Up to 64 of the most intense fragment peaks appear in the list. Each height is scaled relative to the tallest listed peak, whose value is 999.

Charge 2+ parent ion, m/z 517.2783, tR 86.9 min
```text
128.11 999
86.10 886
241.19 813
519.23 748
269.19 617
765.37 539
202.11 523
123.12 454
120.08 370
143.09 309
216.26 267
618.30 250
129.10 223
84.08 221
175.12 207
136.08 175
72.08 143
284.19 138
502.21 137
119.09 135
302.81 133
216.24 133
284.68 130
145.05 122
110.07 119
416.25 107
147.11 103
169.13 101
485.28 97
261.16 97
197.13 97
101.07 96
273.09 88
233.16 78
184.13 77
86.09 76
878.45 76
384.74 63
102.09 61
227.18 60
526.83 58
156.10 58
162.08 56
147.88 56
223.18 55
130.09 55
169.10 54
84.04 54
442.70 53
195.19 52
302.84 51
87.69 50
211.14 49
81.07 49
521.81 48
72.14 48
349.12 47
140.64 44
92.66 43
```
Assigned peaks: 175.12 [y1]; 519.23 [y4]; 618.30 [y5]; 765.37 [y6]; 878.45 [y7]; 156.10 [b1]; 269.19 [b2]; 416.25 [b3]; 502.21 [y4-NH3]; 128.11 [a1]; 241.19 [a2]; 169.13 [internal VP-CO]; 197.13 [internal VP]; 233.16 [internal LF-CO]; 261.16 [internal LF]; 72.08 [V immonium]; 86.10 [L/I immonium]; 120.08 [F immonium]
Best candidate: [Acetyl]-LLFVPC[Carbamidomethyl]SR
Confidence: 0.85
Mods: acetylation on the N-terminus and carbamidomethylation on C6 | Calculated monoisotopic mass: 1032.5426 Da | Precursor error: -0.6 ppm | Matched intensity: 57% | Cleavages seen: 5 of 7 | Protein's organism: Mus musculus | Stretches of unproven order: P5-S7

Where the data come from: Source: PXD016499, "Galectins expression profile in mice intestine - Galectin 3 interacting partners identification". Organism of origin: Mus musculus. Sample details: strain: C57BL/6; material: jejunum enterocytes. The digestion used trypsin. The method of fragmentation was HCD.